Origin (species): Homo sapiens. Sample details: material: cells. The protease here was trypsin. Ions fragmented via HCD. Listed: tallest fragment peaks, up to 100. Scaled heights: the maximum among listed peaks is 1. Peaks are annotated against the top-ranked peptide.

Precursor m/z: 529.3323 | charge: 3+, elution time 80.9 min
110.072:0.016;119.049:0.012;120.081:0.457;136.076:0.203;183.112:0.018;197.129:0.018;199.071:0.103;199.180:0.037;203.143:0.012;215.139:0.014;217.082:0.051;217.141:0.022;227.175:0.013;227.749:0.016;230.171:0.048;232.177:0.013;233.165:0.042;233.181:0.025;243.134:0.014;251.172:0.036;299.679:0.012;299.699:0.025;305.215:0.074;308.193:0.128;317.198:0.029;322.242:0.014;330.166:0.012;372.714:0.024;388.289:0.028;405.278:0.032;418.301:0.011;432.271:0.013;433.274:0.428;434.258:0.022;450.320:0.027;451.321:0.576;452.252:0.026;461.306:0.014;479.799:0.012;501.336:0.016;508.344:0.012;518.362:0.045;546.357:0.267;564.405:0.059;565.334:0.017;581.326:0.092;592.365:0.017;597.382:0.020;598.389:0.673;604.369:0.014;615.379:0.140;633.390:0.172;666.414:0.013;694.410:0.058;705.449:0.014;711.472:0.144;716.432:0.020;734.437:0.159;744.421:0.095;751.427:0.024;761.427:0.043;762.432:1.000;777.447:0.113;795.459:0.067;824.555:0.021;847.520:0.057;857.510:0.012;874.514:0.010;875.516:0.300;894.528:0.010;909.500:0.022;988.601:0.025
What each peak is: 451.321 (y1) | 598.389 (y2) | 299.699 (y2 2+) | 711.472 (y3) | 824.555 (y4) | 433.274 (b1) | 546.357 (b2) | 633.390 (b3) | 762.432 (b4) | 875.516 (b5) | 988.601 (b6) | 615.379 (b3-H2O) | 744.421 (b4-H2O) | 857.510 (b5-H2O) | 405.278 (a1) | 518.362 (a2) | 734.437 (a4) | 847.520 (a5) | 199.071 (internal SE-H2O) | 199.180 (internal LL-CO) | 215.139 (internal EL-CO) | 217.082 (internal SE) | 227.175 (internal LL) | 243.134 (internal EL) | 330.166 (internal ISE) | 120.081 (imm. F) | 305.215 (whole tag)
Call: [+304.2071]-QISELLFK[+304.2071] (very high, 99%)
Modified residues: a TMTpro tag on the N-terminus and a TMTpro tag on K8
Elemental formula: C62[13C]14H126N12[15N]4O19
Theoretical neutral mass: 1584.9736 Da
Precursor error: +0.9 ppm
Explained intensity: 77%
Cleavages seen: 7 of 7
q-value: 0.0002
Residues the ladder does not order: none